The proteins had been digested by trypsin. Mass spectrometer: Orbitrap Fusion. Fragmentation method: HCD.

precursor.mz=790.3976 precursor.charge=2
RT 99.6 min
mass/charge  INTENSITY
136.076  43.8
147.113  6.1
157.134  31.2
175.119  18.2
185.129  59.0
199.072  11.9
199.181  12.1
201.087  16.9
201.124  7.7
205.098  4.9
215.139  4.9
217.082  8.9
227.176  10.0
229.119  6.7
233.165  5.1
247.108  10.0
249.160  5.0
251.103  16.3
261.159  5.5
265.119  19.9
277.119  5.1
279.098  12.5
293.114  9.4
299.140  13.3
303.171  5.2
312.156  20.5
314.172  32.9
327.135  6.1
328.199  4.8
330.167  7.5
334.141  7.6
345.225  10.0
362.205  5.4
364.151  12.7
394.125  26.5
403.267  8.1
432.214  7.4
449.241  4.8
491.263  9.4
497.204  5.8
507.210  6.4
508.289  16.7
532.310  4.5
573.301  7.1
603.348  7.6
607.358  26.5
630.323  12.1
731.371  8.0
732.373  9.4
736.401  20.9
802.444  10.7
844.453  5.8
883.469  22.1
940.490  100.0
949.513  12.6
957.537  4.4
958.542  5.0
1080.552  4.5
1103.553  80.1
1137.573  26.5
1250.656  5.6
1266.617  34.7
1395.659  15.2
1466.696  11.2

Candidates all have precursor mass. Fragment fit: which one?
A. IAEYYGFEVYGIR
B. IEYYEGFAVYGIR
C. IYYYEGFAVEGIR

A

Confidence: 99%
Assignments: y1 at 175.119 | y3 at 345.225 | y4 at 508.289 | y5 at 607.358 | y6 at 736.401 | y7 at 883.469 | y8 at 940.490 | y9 at 1103.553 | y10 at 1266.617 | y11 at 1395.659 | y12 at 1466.696 | b2 at 185.129 | b3 at 314.172 | y3-NH3 at 328.199 | y4-NH3 at 491.263 | a2 at 157.134 | internal AE at 201.087 | internal EV-CO at 201.124 | internal GF at 205.098 | internal EV at 229.119 | internal EY-CO at 265.119 | internal FE at 277.119 | internal EY at 293.114 | internal YY-CO at 299.140 | internal YY at 327.135 | internal GFE at 334.141 | internal AEY at 364.151 | internal YGFE at 497.204 | immonium Y at 136.076
Further peaks fit a co-eluting peptide: ESLIGMFAQAEAGKK/2 at m/z 790.41, with y1 at 147.113 | b2 at 217.082 | b3 at 330.167 | y4 at 403.267 | y5 at 532.310 | y6 at 603.348 | y8 at 802.444 | y9 at 949.513 | y10 at 1080.552 | y11 at 1137.573 | y12 at 1250.656